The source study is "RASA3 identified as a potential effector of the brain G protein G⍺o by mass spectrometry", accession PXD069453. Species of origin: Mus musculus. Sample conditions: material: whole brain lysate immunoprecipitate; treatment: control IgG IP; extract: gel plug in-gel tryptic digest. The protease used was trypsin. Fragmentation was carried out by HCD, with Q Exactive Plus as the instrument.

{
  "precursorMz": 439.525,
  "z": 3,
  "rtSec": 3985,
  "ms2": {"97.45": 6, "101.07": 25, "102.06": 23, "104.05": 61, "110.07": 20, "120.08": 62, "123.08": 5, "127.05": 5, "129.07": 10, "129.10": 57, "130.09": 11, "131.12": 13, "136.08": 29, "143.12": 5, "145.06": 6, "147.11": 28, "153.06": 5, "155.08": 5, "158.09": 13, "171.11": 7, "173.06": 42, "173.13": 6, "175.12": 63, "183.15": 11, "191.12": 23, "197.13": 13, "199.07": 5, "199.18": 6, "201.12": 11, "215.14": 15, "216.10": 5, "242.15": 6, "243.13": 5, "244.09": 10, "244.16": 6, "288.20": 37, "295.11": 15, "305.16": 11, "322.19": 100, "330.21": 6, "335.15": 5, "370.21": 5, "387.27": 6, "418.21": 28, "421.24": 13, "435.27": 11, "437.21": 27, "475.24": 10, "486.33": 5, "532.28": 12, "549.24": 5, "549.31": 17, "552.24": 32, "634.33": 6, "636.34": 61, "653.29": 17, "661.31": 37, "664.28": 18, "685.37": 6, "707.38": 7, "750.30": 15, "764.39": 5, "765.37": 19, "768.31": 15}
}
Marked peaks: y1+ +R (175.12), y2+ +F (322.19), y3+ +D (437.21), y4+ +D (552.24), y5+ +T (653.29), y6+ +D (768.31), b4+ (418.21), b6+ +MD (664.28), y1-NH3+ (158.09), y2-NH3+ (305.16), y6-H2O+ (750.30), imm. M (104.05), imm. F (120.08)
Sequence: KTGMMDTDDFR (secure)
PTMs: none | Chemical formula: C53H85N15O20S2 | Intensity explained: 39% | Bond coverage: 7 of 10 | From protein: F-actin cross-linking protein (Actn1, A1BN54) | Measured neutral mass: 1315.553 Da | Order not fixed by the main ion series: K1-M4